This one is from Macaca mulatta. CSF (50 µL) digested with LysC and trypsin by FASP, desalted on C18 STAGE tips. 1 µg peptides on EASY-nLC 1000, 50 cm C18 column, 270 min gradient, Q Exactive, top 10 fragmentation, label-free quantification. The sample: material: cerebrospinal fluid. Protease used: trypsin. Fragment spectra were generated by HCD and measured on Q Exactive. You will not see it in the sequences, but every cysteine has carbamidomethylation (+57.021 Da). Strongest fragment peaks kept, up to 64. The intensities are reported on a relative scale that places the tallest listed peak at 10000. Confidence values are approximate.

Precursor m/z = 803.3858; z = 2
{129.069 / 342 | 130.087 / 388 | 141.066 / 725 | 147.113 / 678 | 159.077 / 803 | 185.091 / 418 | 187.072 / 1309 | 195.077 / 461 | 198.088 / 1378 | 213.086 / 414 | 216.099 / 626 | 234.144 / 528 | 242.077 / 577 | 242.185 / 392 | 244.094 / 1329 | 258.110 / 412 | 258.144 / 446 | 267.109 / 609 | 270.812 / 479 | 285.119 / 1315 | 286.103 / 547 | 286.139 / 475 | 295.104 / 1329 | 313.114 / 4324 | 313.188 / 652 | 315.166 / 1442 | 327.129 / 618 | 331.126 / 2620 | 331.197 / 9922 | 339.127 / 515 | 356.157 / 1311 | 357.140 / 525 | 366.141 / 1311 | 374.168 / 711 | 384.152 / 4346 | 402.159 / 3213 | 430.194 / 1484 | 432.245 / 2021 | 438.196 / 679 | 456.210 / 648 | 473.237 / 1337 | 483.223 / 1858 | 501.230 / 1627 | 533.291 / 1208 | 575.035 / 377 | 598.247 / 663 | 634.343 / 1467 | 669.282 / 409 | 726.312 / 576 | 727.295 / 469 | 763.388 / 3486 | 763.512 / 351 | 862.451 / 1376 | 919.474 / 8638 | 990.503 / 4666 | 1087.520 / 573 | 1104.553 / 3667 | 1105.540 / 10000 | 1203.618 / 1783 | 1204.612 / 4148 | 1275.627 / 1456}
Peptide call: ADGSAVN[Deamidated]AGVETTTPSK [98%]
Mods: deamidation on N7 | Monoisotopic mass: 1604.7530 Da | Mass error: +2.5 ppm | Cleavages seen: 15 of 16 | Order not fixed by the main ion series: A1-D2
Labelled peaks:
{129.069 / 342 ? | 130.087 / 388 y(1)-NH3 | 141.066 / 725 ? | 147.113 / 678 y(1) | 159.077 / 803 a(2) | 185.091 / 418 int PS | 187.072 / 1309 b(2) | 195.077 / 461 ? | 198.088 / 1378 ? | 213.086 / 414 ? | 216.099 / 626 a(3) | 234.144 / 528 y(2) | 242.077 / 577 ? | 242.185 / 392 ? | 244.094 / 1329 b(3) | 258.110 / 412 ? | 258.144 / 446 int SAV | 267.109 / 609 ? | 270.812 / 479 ? | 285.119 / 1315 ? | 286.103 / 547 ? | 286.139 / 475 int AVN[Deamidated] | 295.104 / 1329 ? | 313.114 / 4324 b(4)-H2O | 313.188 / 652 y(3)-H2O | 315.166 / 1442 int GSAV | 327.129 / 618 ? | 331.126 / 2620 b(4) | 331.197 / 9922 y(3) | 339.127 / 515 ? | 356.157 / 1311 ? | 357.140 / 525 ? | 366.141 / 1311 ? | 374.168 / 711 a(5) | 384.152 / 4346 b(5)-H2O | 402.159 / 3213 b(5) | 430.194 / 1484 ? | 432.245 / 2021 y(4) | 438.196 / 679 ? | 456.210 / 648 ? | 473.237 / 1337 a(6) | 483.223 / 1858 b(6)-H2O | 501.230 / 1627 b(6) | 533.291 / 1208 y(5) | 575.035 / 377 ? | 598.247 / 663 b(7)-H2O | 634.343 / 1467 y(6) | 669.282 / 409 b(8)-H2O | 726.312 / 576 b(9)-H2O | 727.295 / 469 b(9)-NH3 | 763.388 / 3486 y(7) | 763.512 / 351 ? | 862.451 / 1376 y(8) | 919.474 / 8638 y(9) | 990.503 / 4666 y(10) | 1087.520 / 573 y(11)-H2O | 1104.553 / 3667 ? | 1105.540 / 10000 y(11) | 1203.618 / 1783 ? | 1204.612 / 4148 y(12) | 1275.627 / 1456 y(13)}